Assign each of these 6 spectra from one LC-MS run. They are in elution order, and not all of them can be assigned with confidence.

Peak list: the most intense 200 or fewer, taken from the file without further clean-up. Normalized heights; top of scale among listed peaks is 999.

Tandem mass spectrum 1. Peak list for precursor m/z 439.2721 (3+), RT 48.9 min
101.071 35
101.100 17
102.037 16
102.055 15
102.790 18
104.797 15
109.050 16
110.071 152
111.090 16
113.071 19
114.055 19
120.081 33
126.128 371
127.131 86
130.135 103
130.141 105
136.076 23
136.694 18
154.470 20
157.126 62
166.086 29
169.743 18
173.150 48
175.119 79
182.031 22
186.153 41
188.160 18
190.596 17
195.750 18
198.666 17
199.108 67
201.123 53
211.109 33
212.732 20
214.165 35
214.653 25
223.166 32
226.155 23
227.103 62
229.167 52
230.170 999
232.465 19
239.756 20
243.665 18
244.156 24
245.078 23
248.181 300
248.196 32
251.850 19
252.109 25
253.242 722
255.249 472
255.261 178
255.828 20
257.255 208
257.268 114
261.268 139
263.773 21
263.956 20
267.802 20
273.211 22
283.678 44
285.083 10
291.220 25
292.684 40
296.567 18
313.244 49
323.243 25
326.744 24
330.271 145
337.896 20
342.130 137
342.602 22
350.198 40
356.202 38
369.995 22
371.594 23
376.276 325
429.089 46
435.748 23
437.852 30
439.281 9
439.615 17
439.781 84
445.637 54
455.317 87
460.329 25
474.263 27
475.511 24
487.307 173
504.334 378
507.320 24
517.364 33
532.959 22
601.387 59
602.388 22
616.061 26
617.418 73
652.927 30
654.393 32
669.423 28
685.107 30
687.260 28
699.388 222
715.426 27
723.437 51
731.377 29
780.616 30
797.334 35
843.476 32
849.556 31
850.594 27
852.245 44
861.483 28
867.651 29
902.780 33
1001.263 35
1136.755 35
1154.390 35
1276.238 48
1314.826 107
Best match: K(+229.16)PEDLQK(+229.16) (confidence 70%)
Peaks accounted for:
ion	m/z
immonium Q	101.071
immonium E	102.055
tag reporter	126.128
tag reporter	127.131
tag reporter	130.135
tag reporter	130.141
cleaved tag	230.170
y2-NH3++	244.156
b3-H2O++	283.678
b3++	292.684
a1+	330.271
internal PED	342.130
b4++	350.198
y1+	376.276
b2+	455.317
y2-NH3+	487.307
y2+	504.334
y3+	617.418
b4+	699.388
y5-H2O+	843.476
y5+	861.483

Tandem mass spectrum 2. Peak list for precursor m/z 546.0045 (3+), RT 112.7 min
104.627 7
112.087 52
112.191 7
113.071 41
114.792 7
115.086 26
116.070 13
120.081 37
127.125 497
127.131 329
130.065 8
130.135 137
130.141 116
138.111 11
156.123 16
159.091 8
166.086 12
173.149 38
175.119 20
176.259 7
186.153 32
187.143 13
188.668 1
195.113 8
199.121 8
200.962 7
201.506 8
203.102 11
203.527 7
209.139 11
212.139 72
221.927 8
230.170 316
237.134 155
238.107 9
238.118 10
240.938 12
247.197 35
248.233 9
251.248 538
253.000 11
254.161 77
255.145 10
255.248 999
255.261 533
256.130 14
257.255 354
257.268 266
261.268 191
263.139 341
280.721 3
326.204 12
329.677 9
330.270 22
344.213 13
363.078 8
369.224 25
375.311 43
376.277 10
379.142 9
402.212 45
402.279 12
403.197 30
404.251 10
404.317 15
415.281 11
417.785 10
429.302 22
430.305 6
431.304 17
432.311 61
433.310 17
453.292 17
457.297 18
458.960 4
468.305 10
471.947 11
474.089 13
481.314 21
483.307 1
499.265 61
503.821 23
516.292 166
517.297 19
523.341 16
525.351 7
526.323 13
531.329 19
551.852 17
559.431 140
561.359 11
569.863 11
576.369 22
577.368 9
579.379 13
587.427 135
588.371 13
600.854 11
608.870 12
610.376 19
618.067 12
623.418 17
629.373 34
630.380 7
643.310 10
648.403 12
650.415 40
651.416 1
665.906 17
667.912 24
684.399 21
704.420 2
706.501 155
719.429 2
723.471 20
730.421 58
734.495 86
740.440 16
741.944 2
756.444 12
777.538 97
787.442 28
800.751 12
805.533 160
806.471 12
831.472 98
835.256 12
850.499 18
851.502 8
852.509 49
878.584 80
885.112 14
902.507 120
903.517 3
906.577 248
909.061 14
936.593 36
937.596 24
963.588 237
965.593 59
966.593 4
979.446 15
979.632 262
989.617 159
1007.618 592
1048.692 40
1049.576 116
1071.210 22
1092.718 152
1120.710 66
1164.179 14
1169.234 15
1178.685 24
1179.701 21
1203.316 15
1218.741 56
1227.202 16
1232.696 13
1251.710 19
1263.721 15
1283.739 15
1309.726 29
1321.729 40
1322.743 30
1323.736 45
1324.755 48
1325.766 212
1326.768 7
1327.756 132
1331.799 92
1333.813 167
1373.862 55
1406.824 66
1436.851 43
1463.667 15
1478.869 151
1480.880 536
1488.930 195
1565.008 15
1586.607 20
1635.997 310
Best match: (+229.16)-K(+229.16)FATTIPRPF (confidence 99%)
Peaks accounted for:
ion	m/z
immonium R-NH3	112.087
immonium F	120.081
tag reporter	127.125
tag reporter	127.131
tag reporter	130.135
tag reporter	130.141
y1+	166.086
cleaved tag	230.170
y2+	263.139
y3-NH3+	402.212
y4-NH3+	499.265
y4+	516.292
y4+ isotope	517.297
b6-H2O++	551.852
a1+	559.431
b1+	587.427
y5+	629.373
y5+ isotope	630.380
a2+	706.501
y6+	730.421
b2+	734.495
a3+	777.538
b3+	805.533
y7+	831.472
a4+	878.584
y8+	902.507
y8+ isotope	903.517
b4+	906.577
a5+	979.632
b5-H2O+	989.617
b5+	1007.618
y9+	1049.576
a6+	1092.718
b6+	1120.710
b8+	1373.862
precursor+	1635.997

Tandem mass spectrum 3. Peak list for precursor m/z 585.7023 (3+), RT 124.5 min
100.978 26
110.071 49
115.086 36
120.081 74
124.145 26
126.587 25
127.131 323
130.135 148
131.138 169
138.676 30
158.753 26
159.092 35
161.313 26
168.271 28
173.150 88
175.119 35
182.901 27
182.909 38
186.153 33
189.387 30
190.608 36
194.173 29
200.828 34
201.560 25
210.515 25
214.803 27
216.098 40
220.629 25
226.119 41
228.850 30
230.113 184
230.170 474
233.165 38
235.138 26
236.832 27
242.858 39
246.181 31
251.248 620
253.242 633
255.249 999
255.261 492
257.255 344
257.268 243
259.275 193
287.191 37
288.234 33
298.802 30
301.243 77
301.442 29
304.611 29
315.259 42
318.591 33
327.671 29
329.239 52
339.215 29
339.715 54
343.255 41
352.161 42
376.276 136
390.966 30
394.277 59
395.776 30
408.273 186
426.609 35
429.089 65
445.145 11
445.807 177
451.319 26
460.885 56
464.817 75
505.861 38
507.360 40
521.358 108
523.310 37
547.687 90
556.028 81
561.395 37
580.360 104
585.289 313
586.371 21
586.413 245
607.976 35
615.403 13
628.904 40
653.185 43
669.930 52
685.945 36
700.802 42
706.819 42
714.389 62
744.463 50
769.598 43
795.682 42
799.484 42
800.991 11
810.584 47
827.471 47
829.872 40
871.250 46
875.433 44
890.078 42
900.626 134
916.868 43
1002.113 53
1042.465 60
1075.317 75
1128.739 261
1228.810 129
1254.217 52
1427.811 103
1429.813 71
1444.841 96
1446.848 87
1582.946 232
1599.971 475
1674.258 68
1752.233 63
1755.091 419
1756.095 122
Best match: (+229.16)-VK(+229.16)ELLSQLRPN (confidence 65%)
Peaks accounted for:
ion	m/z
tag reporter	127.131
tag reporter	130.135
tag reporter	131.138
y2+	230.113
cleaved tag	230.170
a1+	301.243
b1+	329.239
b3++	408.273
b4++	464.817
b5++	521.358
b7++	628.904
y6+	714.389
y7+	827.471
b6+	1128.739
precursor+	1755.091
precursor+ isotope	1756.095

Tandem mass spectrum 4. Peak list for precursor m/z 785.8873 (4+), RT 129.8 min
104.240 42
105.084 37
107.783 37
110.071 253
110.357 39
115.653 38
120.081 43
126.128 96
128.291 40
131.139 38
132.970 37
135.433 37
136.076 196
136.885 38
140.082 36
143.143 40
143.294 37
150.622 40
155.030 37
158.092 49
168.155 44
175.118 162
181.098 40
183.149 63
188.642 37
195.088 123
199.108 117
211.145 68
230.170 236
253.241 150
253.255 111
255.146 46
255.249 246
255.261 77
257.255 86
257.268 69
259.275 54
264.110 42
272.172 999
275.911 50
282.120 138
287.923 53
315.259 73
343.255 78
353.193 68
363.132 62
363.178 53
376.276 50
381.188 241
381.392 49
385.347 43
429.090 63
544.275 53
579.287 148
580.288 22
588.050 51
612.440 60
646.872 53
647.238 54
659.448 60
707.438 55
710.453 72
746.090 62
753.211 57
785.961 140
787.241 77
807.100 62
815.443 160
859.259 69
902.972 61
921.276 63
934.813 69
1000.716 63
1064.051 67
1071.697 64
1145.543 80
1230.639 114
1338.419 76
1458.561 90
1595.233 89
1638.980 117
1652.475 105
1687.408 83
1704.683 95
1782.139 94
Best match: HGSVPTYTPEPDVC(+57.02)HELLGHVPLFADPR (confidence 90%)
Peaks accounted for:
ion	m/z
immonium H	110.071
immonium F	120.081
tag reporter	126.128
tag reporter	131.139
immonium Y	136.076
y1-NH3+	158.092
y1+	175.118
b2+	195.088
y2-NH3+	255.146
b3-H2O+	264.110
y2+	272.172
b3+	282.120
a4+	353.193
b4-H2O+	363.178
b4+	381.188
internal PLFAD	544.275
b6+	579.287
b6+ isotope	580.288
y7+	815.443

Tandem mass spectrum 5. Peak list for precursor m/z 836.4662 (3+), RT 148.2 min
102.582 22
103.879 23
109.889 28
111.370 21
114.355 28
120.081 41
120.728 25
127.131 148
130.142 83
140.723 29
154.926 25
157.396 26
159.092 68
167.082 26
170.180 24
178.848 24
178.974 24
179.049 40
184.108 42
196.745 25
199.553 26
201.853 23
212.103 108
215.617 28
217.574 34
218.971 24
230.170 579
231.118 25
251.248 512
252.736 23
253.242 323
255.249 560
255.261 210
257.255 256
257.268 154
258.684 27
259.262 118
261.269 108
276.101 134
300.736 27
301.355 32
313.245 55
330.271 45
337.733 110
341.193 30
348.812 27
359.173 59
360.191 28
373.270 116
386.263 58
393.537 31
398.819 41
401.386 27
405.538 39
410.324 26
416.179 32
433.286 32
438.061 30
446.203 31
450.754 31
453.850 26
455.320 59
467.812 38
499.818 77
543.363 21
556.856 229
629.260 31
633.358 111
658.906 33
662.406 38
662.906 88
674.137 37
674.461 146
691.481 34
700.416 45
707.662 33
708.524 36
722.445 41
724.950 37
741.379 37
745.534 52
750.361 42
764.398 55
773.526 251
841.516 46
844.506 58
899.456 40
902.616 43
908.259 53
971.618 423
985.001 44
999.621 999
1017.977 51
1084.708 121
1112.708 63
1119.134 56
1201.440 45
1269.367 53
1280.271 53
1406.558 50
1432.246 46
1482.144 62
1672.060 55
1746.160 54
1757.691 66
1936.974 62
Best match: (+229.16)-SK(+229.16)VPELPNFSWMK(+229.16)PC(+57.02) (confidence 99%)
Peaks accounted for:
ion	m/z
immonium F	120.081
tag reporter	127.131
tag reporter	130.142
immonium W	159.092
y1+	179.049
cleaved tag	230.170
y2+	276.101
b2++	337.733
internal PNF	359.173
internal PNFS	446.203
b6++	556.856
y3+	633.358
b8++	662.406
b2+	674.461
a3+	745.534
y4+	764.398
b3+	773.526
b5+	999.621
a6+	1084.708
b6+	1112.708

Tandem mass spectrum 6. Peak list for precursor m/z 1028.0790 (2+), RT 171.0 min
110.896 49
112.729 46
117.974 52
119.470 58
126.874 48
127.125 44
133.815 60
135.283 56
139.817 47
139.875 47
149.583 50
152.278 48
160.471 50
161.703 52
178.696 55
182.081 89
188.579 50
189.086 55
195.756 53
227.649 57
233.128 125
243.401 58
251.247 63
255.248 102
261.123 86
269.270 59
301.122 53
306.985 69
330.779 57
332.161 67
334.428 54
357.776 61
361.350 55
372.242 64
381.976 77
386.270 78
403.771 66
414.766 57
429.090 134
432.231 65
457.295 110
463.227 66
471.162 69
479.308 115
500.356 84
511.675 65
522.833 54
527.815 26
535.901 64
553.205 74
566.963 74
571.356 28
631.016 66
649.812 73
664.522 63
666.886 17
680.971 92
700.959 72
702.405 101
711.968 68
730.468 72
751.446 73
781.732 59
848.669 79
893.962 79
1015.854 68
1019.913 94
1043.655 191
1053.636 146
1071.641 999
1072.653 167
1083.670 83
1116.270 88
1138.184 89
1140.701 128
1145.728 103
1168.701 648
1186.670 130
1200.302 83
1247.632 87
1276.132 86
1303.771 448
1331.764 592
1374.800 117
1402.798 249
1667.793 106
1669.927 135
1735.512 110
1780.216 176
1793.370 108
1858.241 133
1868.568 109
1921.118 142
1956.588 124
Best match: (+229.16)-RLPFLTNPYAVAITSY (confidence 50%)
Peaks accounted for:
ion	m/z
tag reporter	127.125
y1+	182.081
internal PYA	332.161
b1+	386.270
b11++	751.446
a7+	1043.655
b7-H2O+	1053.636
b7+	1071.641
b7+ isotope	1072.653
a8+	1140.701
b8+	1168.701
a9+	1303.771
b9+	1331.764
a10+	1374.800
b10+	1402.798

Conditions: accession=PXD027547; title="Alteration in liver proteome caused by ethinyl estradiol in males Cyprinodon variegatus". Derived from Cyprinodon variegatus. Sample conditions: run type: fraction series; material: liver; sex: male; TMT mix: 5 ethinyl estradiol 100 ng/L pools and 5 solvent control (DMSO) pools; time: 7 days exposure. For digestion, trypsin was used. MS instrument: LTQ Orbitrap Elite.